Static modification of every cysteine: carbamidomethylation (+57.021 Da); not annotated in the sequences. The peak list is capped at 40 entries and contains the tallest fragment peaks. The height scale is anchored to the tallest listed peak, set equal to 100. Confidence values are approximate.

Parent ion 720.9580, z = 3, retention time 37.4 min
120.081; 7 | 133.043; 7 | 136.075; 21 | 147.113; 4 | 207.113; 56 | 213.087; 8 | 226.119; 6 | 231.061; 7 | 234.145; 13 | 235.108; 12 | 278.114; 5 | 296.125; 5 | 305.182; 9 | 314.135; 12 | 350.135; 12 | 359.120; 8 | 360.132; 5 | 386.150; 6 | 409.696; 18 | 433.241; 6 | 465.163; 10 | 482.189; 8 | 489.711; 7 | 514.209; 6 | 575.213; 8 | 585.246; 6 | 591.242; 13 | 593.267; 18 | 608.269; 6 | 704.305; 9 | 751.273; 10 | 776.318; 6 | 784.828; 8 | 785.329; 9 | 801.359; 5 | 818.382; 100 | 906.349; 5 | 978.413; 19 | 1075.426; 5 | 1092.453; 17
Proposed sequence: SFDDQPDTYNCPQCQASK
Chance of being right: 0.99
Next best: none in contention
Modifications: only the fixed ones | Formula: C88H129N25O35S2 | Theoretical neutral mass: 2159.8524 Da | Precursor error: -0.1 ppm | From protein: Rubredoxin family protein (KIW84_025499, A0A9D4YKM3) | Species: Pisum sativum | Order not shown by the fragments: S1-F2, P6-T8, P12-Q13
Peak assignments:
  818.382 y7
  207.113 a2
  136.075 Y immonium
  978.413 y8
  593.267 y5
  409.696 y7^2
  1092.453 y9
  234.145 y2
  591.242 int PDTYN
  235.108 b2
  314.135 int PDT
  350.135 b3
  465.163 b4
  751.273 int PDTYNC
  305.182 y3
  704.305 y6-17
  785.329 y13^2+i
  784.828 y13^2
  575.213 b5-18
  359.120 int DDQ
  213.087 int PD
  133.043 C(cam) immonium
  120.081 F immonium
  231.061 int DD
  489.711 y8^2
  585.246 int PQCQA
  433.241 y4
  386.150 int CPQ
  226.119 int QP
  514.209 int PQCQ
  776.318 y13-17^2
  906.349 b8
  296.125 int PDT-18
  278.114 int YN
  801.359 y7-17
  360.132 int CQA
  1075.426 y9-17
  147.113 y1

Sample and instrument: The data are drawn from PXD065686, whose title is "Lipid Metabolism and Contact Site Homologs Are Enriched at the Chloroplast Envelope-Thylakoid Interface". Source species: Lathyrus oleraceus. Experimental condition: material: chloroplast membrane fraction; extract: sucrose gradient membrane fraction, in-gel tryptic digest. Peptides were generated by digestion with trypsin. The peptides were measured on Orbitrap Eclipse.